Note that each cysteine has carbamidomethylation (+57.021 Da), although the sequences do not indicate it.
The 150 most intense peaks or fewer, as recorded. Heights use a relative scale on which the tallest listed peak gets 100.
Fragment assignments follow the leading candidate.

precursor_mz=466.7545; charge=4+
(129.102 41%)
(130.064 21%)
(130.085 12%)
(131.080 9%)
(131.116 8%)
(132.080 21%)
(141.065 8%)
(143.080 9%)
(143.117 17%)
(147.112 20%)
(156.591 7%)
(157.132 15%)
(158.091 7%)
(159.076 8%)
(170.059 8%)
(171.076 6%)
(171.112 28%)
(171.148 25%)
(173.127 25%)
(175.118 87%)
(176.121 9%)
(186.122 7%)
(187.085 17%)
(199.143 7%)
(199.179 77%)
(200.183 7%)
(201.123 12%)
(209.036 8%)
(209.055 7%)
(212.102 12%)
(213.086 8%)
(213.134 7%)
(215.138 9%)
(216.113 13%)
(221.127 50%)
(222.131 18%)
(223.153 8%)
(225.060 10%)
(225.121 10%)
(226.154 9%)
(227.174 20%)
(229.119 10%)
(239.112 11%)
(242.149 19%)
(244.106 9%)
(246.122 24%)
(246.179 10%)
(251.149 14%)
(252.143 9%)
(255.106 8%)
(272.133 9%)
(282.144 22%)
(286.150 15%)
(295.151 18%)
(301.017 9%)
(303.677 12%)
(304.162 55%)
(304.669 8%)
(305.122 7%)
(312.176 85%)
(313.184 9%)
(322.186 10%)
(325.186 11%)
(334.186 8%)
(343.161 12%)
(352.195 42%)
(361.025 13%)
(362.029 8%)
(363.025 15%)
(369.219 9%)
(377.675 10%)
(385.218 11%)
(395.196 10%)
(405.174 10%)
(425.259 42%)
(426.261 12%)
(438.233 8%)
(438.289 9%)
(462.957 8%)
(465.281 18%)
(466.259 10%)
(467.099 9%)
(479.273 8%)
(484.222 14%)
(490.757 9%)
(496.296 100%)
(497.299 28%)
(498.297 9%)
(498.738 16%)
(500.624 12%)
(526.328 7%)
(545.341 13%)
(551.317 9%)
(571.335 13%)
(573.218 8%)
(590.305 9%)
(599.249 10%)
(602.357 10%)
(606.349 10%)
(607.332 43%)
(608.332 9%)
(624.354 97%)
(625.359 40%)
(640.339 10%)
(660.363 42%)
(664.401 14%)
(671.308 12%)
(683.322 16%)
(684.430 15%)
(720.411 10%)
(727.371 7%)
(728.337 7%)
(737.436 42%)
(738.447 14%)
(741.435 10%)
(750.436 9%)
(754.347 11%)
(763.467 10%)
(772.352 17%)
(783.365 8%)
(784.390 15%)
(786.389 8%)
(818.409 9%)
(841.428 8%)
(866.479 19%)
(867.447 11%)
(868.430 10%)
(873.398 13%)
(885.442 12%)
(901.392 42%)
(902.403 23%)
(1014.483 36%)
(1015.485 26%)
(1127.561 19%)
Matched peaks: 175.118 [y1 +R] | 312.176 [y2 +H] | 156.591 [y2 2+] | 425.259 [y3 +L] | 213.134 [y3 2+] | 496.296 [y4 +A] | 624.354 [y5 +Q] | 737.436 [y6 +L] | 369.219 [y6 2+] | 866.479 [y7 +E] | 227.174 [b2 +LL] | 1127.561 [b11] | 158.091 [y1-NH3] | 295.151 [y2-NH3] | 479.273 [y4-NH3] | 607.332 [y5-NH3] | 720.411 [y6-NH3] | 867.447 [y16-NH3 2+] | 490.757 [b10-H2O 2+] | 199.179 [a2] | 313.184 [internal LQA] | 322.186 [internal ALH] | 343.161 [internal PTGS] | 385.218 [internal LDR] | 176.121 [y1 isotope] | 200.183 [a2 isotope] | 426.261 [y3 isotope] | 497.299 [y4 isotope] | 608.332 [y5-NH3 isotope] | 625.359 [y5 isotope]
First choice: LLDRPTGSGTELQALHR, very high
Modified residues: none; Molecular formula: C79H134N26O26; Calculated mass: 1862.9963 Da; Mass error: -3.9 ppm; Intensity explained: 37%; Bonds covered: 8 of 16; Protein's organism: Nitrospira moscoviensis; Order not shown by the fragments: D3-T10

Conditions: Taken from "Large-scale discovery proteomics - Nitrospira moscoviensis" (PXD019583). Organism(s): Nitrospira moscoviensis. The sample: run type: fraction series; strain: M-1; genome: NZ_CP011801.1; material: cells; medium: NOB mineral salts medium with nitrite; setting: membrane bioreactor, steady state; extract: soluble protein fraction, high pH reversed-phase fractionated; fraction: high pH fraction 5. The peptides come from proteins digested with trypsin. Which instrument? Q Exactive.